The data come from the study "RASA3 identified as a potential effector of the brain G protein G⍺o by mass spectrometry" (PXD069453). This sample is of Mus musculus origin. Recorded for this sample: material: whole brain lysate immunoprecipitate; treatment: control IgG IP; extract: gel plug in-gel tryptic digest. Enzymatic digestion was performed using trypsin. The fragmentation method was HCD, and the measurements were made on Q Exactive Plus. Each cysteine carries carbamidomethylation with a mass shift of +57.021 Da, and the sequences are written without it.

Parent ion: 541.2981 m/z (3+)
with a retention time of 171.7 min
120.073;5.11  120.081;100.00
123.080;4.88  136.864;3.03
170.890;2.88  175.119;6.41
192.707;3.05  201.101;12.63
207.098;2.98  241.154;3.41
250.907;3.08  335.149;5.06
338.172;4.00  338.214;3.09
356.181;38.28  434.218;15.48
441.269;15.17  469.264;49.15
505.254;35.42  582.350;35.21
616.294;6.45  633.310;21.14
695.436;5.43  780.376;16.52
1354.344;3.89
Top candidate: [Delta:H(2)C(2)]-ITDIIIFFQAVCR, probability 90%
PTMs: an acetaldehyde adduct on the N-terminus
Precursor mass error: +1.7 ppm
Matched intensity: 89%
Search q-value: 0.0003
Species: Mus musculus
Measured neutral mass: 1620.872 Da
Peak identities:
- 120.081: imm(F)
- 175.119: y1
- 241.154: b2
- 335.149: y2
- 338.172: b3-H2O
- 356.181: b3
- 434.218: y3
- 441.269: a4
- 469.264: b4
- 505.254: y4
- 582.350: b5
- 616.294: y5-NH3
- 633.310: y5
- 695.436: b6
- 780.376: y6